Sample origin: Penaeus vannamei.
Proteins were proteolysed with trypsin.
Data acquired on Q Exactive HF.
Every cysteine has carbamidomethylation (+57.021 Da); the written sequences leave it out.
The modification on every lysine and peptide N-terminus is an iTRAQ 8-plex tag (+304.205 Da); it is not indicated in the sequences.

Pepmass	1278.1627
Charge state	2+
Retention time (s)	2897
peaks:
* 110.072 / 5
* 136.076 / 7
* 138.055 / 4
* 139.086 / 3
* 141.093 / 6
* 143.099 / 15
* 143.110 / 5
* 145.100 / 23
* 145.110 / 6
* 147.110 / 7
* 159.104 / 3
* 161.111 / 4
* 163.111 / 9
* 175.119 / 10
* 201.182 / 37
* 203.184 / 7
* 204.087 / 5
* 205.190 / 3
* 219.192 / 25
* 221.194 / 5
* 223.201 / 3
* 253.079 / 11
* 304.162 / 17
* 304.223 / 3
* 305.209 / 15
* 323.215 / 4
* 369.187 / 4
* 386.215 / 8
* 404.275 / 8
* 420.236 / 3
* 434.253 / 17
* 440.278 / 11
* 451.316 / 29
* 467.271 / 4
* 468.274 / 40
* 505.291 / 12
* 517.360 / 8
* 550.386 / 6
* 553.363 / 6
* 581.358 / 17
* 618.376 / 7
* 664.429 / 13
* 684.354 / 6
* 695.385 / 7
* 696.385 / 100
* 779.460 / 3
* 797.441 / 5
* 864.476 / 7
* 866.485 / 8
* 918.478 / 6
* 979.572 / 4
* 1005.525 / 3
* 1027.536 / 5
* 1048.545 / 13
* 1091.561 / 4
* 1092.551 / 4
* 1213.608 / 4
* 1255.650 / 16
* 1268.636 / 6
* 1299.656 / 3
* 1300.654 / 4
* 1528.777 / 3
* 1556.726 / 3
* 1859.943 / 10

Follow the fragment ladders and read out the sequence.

Precursor record: m/z 1278.1627 | charge 2+ | neutral mass 2554.311 Da.

y series, C-terminal residue first, counted from water plus a proton (19.018):
y1 451.316: +432.298 = K(+304.21)
y2 550.386: +99.070 = V
y3 664.429: +114.043 = N
y4 779.460: +115.031 = D
y5 866.485: +87.025 = S
y6 979.572: +113.087 = L/I
y(n) 1528.777: +549.205 = an unread stretch
y(n) 1859.943: +331.166 = an unread stretch
Step from the final y ion to the whole peptide (MH+): 695.38 = an unread stretch

b ions: N-terminus first, starting mass one proton (1.007):
b1 468.274: +467.267 = Y with the terminal +304.21
b2 581.358: +113.084 = L/I
b3 696.385: +115.027 = D
b5 864.476: +168.091 = a gap that may be A + P (this step gives no order)
b6 1027.536: +163.060 = Y
b(n) 1213.608: +186.072 = a gap that may be W, or A + D, or E + G (this step gives no order)
b(n) 1300.654: +87.046 = S

The complement of y 979.572 lies 276.10 from b 1300.654: a gap that may be E + F (this step gives no order)

The steps fix YLD(168.091 Da)Y(186.072 Da)S(276.10 Da)LSDNVK, where a mass stands for residues that they leave open. L is written for L/I.

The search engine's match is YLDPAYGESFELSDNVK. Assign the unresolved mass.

PA weighs 168.090, for the gap of 168.091.
GE weighs 186.064, for the gap of 186.072.
FE weighs 276.111, for the gap of 276.10.
Its calculated mass is 2554.305 Da, and the precursor gives 2554.311.

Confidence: firm
Identified fragments: 136.076 (Imm-Y), 440.278 (a1+), 451.316 (y1+), 468.274 (b1+), 550.386 (y2+), 553.363 (a2+), 581.358 (b2+), 664.429 (y3+), 696.385 (b3+), 779.460 (y4+), 864.476 (b5+), 866.485 (y5+), 979.572 (y6+), 1027.536 (b6+), 1213.608 (b8+), 1300.654 (b9+), 1528.777 (y11+), 1859.943 (y14+)